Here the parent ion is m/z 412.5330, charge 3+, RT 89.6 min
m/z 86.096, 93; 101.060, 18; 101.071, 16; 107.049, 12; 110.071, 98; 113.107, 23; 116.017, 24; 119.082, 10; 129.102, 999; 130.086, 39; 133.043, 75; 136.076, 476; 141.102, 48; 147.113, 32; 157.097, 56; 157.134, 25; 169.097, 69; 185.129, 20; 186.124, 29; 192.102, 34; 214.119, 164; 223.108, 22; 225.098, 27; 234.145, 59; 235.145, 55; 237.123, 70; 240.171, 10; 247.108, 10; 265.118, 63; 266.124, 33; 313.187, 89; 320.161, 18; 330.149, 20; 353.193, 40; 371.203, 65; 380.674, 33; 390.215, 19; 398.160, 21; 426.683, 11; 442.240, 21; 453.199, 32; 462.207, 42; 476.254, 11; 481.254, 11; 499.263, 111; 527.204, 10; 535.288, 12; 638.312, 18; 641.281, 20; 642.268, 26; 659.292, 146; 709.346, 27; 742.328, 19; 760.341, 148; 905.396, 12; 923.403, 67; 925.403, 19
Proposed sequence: (cam)-VGVYTC(cam)GAHSK
Confidence: high, 90%
Theoretical neutral mass: 1234.5765 Da
Precursor error: +0.6 ppm
Share of listed intensity explained: 84%
Organism: Helicobacter pylori
Order not fixed by the main ion series: none
Labelled peaks:
110.071	H immonium
129.102	a1
130.086	y1-NH3
133.043	C(cam) immonium
136.076	Y immonium
147.113	y1
157.097	b1
186.124	a2
214.119	b2
225.098	internal-HS
234.145	y2
237.123	internal-YT-CO
247.108	internal-YT-H2O
265.118	internal-YT
266.124	internal-GAH
313.187	b3
320.161	internal-GVY
330.149	y6(2+)
353.193	y3-H2O
371.203	y3
380.674	y7(2+)
442.240	y4
453.199	y8-H2O(2+)
462.207	y8(2+)
476.254	b4
481.254	y5-H2O
499.263	y5
641.281	y6-H2O
642.268	y6-NH3
659.292	y6
742.328	y7-H2O
760.341	y7
905.396	y8-H2O
923.403	y8

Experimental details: Sample details: organism: Helicobacter pylori. Protein cleavage by trypsin.